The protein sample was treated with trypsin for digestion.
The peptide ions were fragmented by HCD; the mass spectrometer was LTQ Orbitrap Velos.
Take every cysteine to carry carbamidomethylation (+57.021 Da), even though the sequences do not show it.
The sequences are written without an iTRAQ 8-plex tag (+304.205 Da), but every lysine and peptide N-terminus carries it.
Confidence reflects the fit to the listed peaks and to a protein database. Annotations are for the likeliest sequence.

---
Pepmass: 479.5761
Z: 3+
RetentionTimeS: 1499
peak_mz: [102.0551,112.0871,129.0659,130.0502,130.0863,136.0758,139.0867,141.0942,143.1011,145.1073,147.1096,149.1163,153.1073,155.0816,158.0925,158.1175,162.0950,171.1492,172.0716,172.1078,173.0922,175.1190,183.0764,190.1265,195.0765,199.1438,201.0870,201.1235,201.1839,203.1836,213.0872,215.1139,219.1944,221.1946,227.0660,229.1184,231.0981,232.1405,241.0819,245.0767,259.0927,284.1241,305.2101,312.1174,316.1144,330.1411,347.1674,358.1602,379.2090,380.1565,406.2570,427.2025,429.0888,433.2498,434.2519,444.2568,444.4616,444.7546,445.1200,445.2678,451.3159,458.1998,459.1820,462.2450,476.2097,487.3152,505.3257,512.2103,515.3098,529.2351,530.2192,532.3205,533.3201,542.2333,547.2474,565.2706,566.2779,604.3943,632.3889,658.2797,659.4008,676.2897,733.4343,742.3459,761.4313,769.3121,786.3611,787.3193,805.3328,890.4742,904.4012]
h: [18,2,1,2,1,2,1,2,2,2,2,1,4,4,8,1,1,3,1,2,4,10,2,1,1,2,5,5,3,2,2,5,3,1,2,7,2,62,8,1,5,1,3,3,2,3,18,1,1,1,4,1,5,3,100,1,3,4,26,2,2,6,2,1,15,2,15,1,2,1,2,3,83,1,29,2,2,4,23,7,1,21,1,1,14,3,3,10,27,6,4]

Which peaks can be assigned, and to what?
175.12 y1 +R, 232.14 y2 +G, 347.17 y3 +N[+0.9840], 476.21 y4 +E, 547.25 y5 +A, 676.29 y6 +E, 805.33 y7 +E, 904.40 y8 +V, 434.25 b1 +E, 533.32 b2 +V, 632.39 b3 +V, 761.43 b4 +E, 890.47 b5 +E, 158.09 y1-NH3, 215.11 y2-NH3, 330.14 y3-NH3, 458.20 y4-H2O, 459.18 y4-NH3, 529.24 y5-H2O, 530.22 y5-NH3, 658.28 y6-H2O, 787.32 y7-H2O, 515.31 b2-H2O, 406.26 a1, 505.33 a2, 604.39 a3, 733.43 a4, 171.15 int. VV-CO, 173.09 int. EA-CO, 183.08 int. EA-H2O, 199.14 int. VV, 201.09 int. EA, 201.12 int. VE-CO, 227.07 int. EN[+0.9840]-H2O, 229.12 int. VE, 231.10 int. EE-CO, 241.08 int. EE-H2O, 245.08 int. EN[+0.9840], 259.09 int. EE, 316.11 int. AEN[+0.9840], 358.16 int. VEE, 102.06 imm E, 112.09 imm R-NH3, 305.21 intact tag

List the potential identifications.
- EVVEEAEN[+0.9840]GR	99%

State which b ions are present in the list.
b1, b2, b3, b4 and b5.

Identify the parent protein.
Prothymosin alpha (Ptma, P06302, Rattus norvegicus), residues 22 to 31 (not unique: other genes encoding it, 4).

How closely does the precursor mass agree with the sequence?
m/z (calc) = 479.5772; error = -2.3 ppm.

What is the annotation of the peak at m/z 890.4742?
m/z 890.4742 is due to b5, that is, the first 5 residues (EVVEE), charge 1+.